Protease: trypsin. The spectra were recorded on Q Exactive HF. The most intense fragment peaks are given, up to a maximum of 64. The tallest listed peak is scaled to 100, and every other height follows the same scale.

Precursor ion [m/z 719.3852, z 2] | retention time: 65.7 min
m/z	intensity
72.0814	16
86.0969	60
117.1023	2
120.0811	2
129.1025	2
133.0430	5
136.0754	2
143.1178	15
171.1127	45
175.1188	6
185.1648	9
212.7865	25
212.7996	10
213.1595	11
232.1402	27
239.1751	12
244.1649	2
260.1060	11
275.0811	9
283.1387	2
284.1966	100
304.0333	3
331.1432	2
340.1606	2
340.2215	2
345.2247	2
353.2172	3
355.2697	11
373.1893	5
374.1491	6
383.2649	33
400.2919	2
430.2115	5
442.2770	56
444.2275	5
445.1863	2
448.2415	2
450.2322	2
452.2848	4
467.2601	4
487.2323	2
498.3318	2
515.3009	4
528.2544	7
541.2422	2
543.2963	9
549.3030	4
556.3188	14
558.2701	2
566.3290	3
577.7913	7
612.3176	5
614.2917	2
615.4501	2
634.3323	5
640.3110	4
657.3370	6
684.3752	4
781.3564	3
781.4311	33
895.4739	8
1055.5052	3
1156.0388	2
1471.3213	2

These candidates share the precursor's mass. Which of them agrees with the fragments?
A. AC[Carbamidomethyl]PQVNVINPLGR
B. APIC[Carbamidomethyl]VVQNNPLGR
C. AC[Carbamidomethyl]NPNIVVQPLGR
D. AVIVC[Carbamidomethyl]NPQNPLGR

The answer is D. Matches (b and y ions) = 5 for A, 5 for B, 4 for C and 18 for D.

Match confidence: confident
Peaks accounted for: b3 = 284.1966, imm L/I = 86.0969, y4 = 442.2770, b2 = 171.1127, b4 = 383.2649, y7 = 781.4311, y2 = 232.1402, imm V = 72.0814, a2 = 143.1178, y5 = 556.3188, int. VI = 213.1595, a4 = 355.2697, int. VC[Carbamidomethyl] = 260.1060, int. VI-CO = 185.1648, b5 = 543.2963, int. C[Carbamidomethyl]N = 275.0811, y8 = 895.4739, y9 2+ = 528.2544, y10 2+ = 577.7913, y1 = 175.1188, b6 = 657.3370, int. VC[Carbamidomethyl]N = 374.1491, imm C(cam) = 133.0430, int. IVC[Carbamidomethyl] = 373.1893, y11 2+ = 634.3323, b6-NH3 = 640.3110, a5 = 515.3009, y6 = 684.3752, y9 = 1055.5052, y8 2+ = 448.2415, y3 = 345.2247, int. NPQ = 340.1606, int. IVC[Carbamidomethyl]N = 487.2323